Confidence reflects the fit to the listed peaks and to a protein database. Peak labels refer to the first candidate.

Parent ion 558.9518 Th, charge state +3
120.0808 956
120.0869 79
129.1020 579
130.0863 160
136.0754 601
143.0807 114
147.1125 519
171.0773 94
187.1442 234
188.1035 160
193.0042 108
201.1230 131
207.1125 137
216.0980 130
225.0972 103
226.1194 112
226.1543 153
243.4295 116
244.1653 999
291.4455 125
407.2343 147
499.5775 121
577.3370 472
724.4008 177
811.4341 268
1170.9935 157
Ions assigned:
- y(1)+, 147.1125
- y(2)+, 244.1653
- y(5)+, 577.3370
- y(6)+, 724.4008
- y(7)+, 811.4341
- b(2)+, 216.0980
- y(1)-H2O+, 129.1020
- y(1)-NH3+, 130.0863
- y(2)-H2O+, 226.1543
- a(2)+, 188.1035
- internal IS, 201.1230
- F immonium, 120.0808
- Y immonium, 136.0754
Likeliest peptide: NTYDVSAISFGLYPK
Reliability: 0.99
Competing matches: -
Modifications: none
Monoisotopic mass: 1673.8301 Da
Precursor error: +2.1 ppm
Share of listed intensity explained: 76%
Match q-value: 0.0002
Order taken from the database: N1-T2, Y3-I8, G11-Y13

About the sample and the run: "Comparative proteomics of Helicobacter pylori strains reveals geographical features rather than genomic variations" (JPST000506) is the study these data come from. Conditions of this sample: organism: Helicobacter pylori. The peptides come from proteins digested with trypsin.